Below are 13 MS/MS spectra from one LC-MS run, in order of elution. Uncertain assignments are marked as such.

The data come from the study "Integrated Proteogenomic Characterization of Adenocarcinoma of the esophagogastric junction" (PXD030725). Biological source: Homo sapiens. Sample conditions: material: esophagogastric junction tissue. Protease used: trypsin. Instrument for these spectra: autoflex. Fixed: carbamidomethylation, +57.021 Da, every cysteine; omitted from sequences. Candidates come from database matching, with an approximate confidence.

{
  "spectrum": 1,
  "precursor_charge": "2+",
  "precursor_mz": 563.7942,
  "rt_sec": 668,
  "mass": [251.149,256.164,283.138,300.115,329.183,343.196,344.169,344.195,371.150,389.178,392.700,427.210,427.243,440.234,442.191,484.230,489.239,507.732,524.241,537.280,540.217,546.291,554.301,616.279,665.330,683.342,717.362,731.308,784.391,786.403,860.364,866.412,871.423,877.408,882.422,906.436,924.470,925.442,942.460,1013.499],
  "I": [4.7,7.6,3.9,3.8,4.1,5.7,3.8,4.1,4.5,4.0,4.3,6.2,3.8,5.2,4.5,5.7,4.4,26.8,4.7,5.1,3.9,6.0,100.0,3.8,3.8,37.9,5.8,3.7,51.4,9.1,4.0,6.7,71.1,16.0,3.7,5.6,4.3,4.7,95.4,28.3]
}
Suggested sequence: LAASTEPQGPR
Est. probability: 0.99
Other candidates: -
Interpreted peaks:
ion	m/z
b3	256.164
int. PQG	283.138
b4	343.196
y7 2+	392.700
y8-H2O 2+	427.210
y5-NH3	537.280
y5	554.301
y6-H2O	665.330
y6	683.342
y7	784.391
y8	871.423
y9-NH3	925.442
y9	942.460
y10	1013.499

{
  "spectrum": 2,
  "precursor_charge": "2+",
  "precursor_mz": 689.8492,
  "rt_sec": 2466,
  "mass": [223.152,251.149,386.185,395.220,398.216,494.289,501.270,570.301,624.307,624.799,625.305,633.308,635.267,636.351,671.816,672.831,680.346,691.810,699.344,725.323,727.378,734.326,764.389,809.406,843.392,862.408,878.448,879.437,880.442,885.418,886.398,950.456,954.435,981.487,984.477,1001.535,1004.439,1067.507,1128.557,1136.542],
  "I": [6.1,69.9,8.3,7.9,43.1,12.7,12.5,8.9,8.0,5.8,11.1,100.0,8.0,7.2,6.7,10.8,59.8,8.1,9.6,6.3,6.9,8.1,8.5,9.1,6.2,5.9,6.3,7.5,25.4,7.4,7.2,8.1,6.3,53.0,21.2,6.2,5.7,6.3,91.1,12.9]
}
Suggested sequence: IHFTAEGEVTFK
Est. probability: 0.99
Other candidates: -
Interpreted peaks:
ion	m/z
a2	223.152
b2	251.149
int. HFT	386.185
b3	398.216
y4	494.289
b5	570.301
y11-H2O 2+	624.307
y11-NH3 2+	624.799
y11 2+	633.308
b6	699.344
y7	809.406
y8	880.442
b8	885.418
y9	981.487
b9	984.477
b10-H2O	1067.507
y10	1128.557

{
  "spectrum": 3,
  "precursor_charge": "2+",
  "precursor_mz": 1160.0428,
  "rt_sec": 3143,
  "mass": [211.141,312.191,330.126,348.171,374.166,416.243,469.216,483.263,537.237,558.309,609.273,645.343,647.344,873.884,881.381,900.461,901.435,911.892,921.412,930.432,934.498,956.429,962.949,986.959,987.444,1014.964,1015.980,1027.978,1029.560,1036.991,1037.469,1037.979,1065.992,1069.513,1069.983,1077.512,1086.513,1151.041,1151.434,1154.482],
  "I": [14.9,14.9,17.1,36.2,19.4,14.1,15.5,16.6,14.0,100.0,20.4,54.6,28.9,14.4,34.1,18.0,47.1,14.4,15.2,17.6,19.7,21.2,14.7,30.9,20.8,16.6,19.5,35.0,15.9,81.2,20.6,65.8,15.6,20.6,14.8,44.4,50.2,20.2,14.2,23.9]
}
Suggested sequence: SGEVYTCQVEHPSVTSPLTVE
Est. probability: 0.40
Other candidates: -
Interpreted peaks:
ion	m/z
int. PLT	312.191
y3	348.171
y5	558.309
y6	645.343
b16 2+	881.381
b17-NH3 2+	921.412
y18-NH3 2+	1014.964
b19-H2O 2+	1027.978
y10	1029.560
b19 2+	1036.991
b20-H2O 2+	1077.512
b20 2+	1086.513
precursor-H2O 2+	1151.041

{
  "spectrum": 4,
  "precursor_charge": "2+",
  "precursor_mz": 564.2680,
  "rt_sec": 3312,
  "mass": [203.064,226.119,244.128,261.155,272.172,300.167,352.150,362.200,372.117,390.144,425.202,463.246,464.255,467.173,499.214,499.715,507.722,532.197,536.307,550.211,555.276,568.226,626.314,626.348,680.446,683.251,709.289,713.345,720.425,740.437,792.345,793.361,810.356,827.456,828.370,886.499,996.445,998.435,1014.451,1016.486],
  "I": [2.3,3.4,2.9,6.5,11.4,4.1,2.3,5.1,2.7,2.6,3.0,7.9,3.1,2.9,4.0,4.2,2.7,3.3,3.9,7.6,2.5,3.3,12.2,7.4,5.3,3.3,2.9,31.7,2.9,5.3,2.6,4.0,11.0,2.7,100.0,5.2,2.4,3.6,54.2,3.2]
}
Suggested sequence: IWDSYTTNK
Est. probability: 0.99
Other candidates: -
Interpreted peaks:
ion	m/z
int. DS	203.064
y2-NH3	244.128
y2	261.155
a2	272.172
b2	300.167
int. SYT	352.150
y3	362.200
y4	463.246
int. DSYT	467.173
y8-NH3 2+	499.214
y8-NH3 2+ 13C	499.715
y8 2+	507.722
precursor-H2O 2+	555.276
y5	626.314
y6	713.345
y7-H2O	810.356
y7	828.370
y8-H2O	996.445
y8	1014.451

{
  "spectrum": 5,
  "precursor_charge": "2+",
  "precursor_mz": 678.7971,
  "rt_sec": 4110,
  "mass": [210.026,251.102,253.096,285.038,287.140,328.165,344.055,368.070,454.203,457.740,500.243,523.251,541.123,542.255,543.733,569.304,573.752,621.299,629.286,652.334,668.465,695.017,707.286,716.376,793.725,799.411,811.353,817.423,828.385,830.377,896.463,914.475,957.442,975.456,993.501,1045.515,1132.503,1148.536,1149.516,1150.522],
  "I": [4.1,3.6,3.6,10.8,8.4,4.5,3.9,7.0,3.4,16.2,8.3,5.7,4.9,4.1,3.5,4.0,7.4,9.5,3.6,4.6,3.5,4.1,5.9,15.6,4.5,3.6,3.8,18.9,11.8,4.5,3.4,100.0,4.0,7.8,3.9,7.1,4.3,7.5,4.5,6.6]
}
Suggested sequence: NATNVEQAFMTM
Est. probability: 0.90
Other candidates: -
Interpreted peaks:
ion	m/z
y2	251.102
b3	287.140
b5	500.243
b6	629.286
b8-NH3	811.353
b8	828.385
b9-H2O	957.442
b9	975.456

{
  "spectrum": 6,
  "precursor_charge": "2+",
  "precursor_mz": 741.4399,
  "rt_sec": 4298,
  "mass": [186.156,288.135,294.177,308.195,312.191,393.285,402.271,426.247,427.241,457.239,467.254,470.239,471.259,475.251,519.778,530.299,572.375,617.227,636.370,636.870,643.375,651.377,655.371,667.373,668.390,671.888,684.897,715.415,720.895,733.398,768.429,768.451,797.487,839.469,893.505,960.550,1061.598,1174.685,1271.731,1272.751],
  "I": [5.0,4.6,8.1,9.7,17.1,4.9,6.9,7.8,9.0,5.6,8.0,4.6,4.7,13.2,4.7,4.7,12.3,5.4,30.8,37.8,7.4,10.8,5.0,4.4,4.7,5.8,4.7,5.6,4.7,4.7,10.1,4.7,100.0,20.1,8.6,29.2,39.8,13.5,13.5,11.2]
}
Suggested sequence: [Delta:H(2)C(2)]-LAPITYPQGLALAK
Est. probability: 0.85
Other candidates: -
Interpreted peaks:
ion	m/z
b3	308.195
int. PIT	312.191
y4	402.271
int. PITY	475.251
y6	572.375
y12 2+	636.370
y12 2+ 13C	636.870
y13 2+	671.888
y8	797.487
y9	960.550
y10	1061.598
y11	1174.685
y12	1271.731

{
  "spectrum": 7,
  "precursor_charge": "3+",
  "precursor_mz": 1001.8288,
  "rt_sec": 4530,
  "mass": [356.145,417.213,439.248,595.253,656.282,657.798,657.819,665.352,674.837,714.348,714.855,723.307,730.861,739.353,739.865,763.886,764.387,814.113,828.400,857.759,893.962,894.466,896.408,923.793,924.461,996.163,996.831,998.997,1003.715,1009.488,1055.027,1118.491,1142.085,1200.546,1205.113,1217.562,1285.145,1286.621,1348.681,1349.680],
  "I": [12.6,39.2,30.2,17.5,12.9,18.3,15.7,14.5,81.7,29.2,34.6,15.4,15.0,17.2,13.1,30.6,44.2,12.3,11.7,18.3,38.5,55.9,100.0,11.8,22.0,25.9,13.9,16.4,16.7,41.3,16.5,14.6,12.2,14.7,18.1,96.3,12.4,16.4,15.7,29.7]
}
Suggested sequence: YASICQQN[Ammonia-loss]GIVPIVEPEILPDGDHDLK
Est. probability: 0.25
Other candidates: YASICQQ[Ammonia-loss]NGIVPIVEPEILPDGDHDLK (0.10)
Interpreted peaks under the best match:
ion	m/z
int. EPE	356.145
b4-H2O	417.213
b5	595.253
int. PIVEPE	665.352
y12 2+	674.837
b6	723.307
y13 2+	739.353
y16 2+	893.962
y16 2+ 13C	894.466
y8	896.408
y25 3+	923.793
precursor-NH3 3+	996.163
y9	1009.488
b10	1118.491
b11-NH3	1200.546
y22 2+	1205.113
b11	1217.562
y23 2+	1285.145
y12	1348.681

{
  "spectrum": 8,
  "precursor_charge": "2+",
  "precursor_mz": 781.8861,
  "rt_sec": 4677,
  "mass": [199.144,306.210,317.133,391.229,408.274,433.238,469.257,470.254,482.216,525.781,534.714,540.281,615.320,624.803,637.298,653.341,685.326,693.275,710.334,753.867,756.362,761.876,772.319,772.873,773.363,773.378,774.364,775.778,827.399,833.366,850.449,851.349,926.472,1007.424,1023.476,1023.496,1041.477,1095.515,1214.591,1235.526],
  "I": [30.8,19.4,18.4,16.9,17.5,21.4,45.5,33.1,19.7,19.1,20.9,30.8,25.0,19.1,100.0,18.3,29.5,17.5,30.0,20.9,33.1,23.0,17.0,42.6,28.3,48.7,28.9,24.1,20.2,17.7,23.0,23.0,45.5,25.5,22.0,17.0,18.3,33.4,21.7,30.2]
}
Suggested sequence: VVIGMDVAASEFFR, carrying a sodium ion in place of a proton (+21.982 Da) at an undetermined site
Est. probability: 0.40
Other candidates: -
Interpreted peaks:
ion	m/z
b2	199.144
y3	469.257
b6	637.298
y5	685.326
y6	756.362
precursor-H2O 2+	772.873
precursor-NH3 2+	773.378
y7	827.399
y8	926.472

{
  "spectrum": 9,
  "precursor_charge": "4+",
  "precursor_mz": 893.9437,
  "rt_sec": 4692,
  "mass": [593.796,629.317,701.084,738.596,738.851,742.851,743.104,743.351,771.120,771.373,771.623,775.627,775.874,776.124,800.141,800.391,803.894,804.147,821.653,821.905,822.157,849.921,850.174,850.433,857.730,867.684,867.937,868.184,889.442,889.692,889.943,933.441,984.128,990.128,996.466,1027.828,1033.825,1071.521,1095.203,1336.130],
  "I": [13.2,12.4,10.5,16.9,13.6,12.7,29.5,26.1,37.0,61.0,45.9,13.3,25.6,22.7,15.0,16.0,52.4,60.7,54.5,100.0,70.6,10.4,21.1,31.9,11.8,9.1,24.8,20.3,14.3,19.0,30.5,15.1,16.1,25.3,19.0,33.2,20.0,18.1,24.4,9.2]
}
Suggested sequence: YGVKPHDIFEANDLFENTNHTQVQSTLLALAS
Est. probability: 0.55
Other candidates: -
Interpreted peaks:
ion	m/z
b10 2+	593.796
b11 2+	629.317
b14 2+	800.391
b22 3+	857.730
precursor-H2O 4+	889.442
precursor-NH3 4+	889.692
precursor-NH3 4+ 13C	889.943
b24 3+	933.441
b27 3+	1033.825
b28 3+	1071.521
b29 3+	1095.203

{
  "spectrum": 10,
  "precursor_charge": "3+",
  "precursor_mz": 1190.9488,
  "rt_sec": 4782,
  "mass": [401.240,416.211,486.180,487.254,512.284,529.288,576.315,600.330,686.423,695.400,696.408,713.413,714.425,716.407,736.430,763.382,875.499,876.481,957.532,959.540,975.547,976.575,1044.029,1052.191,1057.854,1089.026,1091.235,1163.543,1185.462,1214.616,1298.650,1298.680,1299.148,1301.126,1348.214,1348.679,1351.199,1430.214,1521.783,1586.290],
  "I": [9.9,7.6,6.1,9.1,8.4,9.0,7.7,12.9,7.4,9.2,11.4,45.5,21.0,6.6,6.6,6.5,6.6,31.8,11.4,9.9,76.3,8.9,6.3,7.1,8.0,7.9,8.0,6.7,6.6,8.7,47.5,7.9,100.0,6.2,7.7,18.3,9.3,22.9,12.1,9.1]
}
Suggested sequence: ITSVQAIYVPADDLTDPAPATTFAHLDATTVLSR
Est. probability: 0.60
Other candidates: -
Interpreted peaks:
ion	m/z
b4	401.240
int. TSVQ	416.211
b5	529.288
b6	600.330
b7-H2O	695.400
b7	713.413
b8	876.481
b9-H2O	957.532
b9	975.547
y23 2+	1214.616
b25 2+	1298.650
b25 2+ 13C	1299.148
y29 2+	1521.783

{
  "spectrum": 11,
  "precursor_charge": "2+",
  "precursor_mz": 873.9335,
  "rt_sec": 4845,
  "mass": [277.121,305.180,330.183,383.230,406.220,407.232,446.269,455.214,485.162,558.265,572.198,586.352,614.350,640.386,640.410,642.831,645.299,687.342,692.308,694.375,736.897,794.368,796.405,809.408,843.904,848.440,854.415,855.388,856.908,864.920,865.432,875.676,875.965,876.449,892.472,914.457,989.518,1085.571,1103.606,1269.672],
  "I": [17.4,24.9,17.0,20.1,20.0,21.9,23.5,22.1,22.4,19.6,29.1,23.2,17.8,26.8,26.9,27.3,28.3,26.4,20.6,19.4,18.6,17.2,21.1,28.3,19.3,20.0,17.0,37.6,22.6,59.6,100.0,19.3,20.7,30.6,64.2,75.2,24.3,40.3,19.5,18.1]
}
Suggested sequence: EFADSLGIPFLETSAK and a sodium ion in place of a proton (+21.982 Da), position not fixed by the fragments
Est. probability: 0.40
Other candidates: -
Interpreted peaks:
ion	m/z
b2	277.121
y3	305.180
b4	485.162
b5	572.198
y15 2+	809.408
b8	855.388
precursor-H2O 2+	864.920
precursor-NH3 2+	865.432
y8	892.472

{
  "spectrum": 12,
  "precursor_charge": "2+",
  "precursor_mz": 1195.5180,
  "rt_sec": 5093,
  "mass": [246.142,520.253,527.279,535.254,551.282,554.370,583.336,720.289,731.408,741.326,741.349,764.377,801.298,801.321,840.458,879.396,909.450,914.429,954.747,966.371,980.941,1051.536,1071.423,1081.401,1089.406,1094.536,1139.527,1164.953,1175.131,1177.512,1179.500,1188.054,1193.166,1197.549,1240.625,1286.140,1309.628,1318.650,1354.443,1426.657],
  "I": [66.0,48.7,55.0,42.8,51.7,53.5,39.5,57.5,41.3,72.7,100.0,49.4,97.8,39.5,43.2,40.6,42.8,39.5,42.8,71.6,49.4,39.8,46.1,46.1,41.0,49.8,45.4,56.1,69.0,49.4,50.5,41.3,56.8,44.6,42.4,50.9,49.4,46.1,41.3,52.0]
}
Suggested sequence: unidentified

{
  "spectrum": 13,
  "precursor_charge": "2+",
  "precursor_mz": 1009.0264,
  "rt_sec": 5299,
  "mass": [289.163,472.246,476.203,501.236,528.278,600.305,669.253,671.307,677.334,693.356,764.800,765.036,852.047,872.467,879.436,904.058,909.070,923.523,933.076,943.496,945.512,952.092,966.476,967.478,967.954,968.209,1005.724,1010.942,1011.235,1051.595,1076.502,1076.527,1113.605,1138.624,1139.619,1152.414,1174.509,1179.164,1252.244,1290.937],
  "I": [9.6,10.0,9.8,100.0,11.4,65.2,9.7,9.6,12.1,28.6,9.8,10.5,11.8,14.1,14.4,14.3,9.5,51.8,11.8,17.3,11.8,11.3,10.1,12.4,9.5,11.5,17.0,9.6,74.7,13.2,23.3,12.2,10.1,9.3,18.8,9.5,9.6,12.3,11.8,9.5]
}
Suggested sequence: [Delta:H(2)C(2)]-VYIGSFWSQPLLVPDNR
Est. probability: 0.35
Other candidates: -
Interpreted peaks:
ion	m/z
y2	289.163
y4	501.236
b5-H2O	528.278
y5	600.305
b6	693.356
b7	879.436
y8	923.523
b8	966.476
y9	1051.595
b9-H2O	1076.527
y10	1138.624